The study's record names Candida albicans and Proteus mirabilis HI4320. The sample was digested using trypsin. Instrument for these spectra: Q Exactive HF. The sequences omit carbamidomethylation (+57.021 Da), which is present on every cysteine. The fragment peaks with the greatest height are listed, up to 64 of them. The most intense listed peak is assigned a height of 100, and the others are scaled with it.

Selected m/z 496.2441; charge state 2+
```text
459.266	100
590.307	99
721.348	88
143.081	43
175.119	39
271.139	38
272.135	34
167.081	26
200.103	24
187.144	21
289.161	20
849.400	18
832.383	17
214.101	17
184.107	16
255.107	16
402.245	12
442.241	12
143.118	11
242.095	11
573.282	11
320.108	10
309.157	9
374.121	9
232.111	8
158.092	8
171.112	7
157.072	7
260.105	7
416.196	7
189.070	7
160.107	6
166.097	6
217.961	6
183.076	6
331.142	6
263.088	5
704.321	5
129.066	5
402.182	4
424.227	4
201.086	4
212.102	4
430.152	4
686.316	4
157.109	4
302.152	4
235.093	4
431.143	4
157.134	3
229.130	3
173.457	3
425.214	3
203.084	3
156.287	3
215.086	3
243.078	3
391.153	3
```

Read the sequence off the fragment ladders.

The precursor sits at m/z 496.2441 with charge 2+, so the neutral mass is 990.474 Da.

y series read C-terminus first; origin at water plus a proton (19.018):
y1 175.119: +156.101 = R
y2 289.161: +114.042 = N
y3 402.245: +113.084 = L/I
y4 459.266: +57.021 = G
y5 590.307: +131.041 = M
y6 721.348: +131.041 = M
y7 849.400: +128.052 = Q
Delta mass, final y ion to intact peptide (MH+): 142.08 = a gap consistent with A + A

Start at 1.007 (a proton) and follow the b series from the N-terminus:
b2 143.081: +142.074 = a gap consistent with A + A
b3 271.139: +128.058 = Q
b4 402.182: +131.043 = M

That gives [142.074 Da]QMMGLNR; these steps do not settle the rest. I and L are not distinguished.

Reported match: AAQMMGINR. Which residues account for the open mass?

142.074: AA, 142.074 by calculation
The peptide's calculated mass is 990.474 Da.

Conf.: almost certain, 99%
Fragment ions:
143.081: b2
143.118: GI-CO internal
157.109: y1-H2O
158.092: y1-NH3
171.112: GI internal
175.119: y1
189.070: MG internal
200.103: AQ internal
232.111: QM-CO internal
235.093: MM-CO internal
260.105: QM internal
263.088: MM internal
271.139: b3
272.135: y2-NH3
289.161: y2
302.152: MGI internal
320.108: MMG internal
331.142: AQM internal
402.182: b4
402.245: y3
416.196: MGIN internal
442.241: y4-NH3
459.266: y4
573.282: y5-NH3
590.307: y5
704.321: y6-NH3
721.348: y6
832.383: y7-NH3
849.400: y7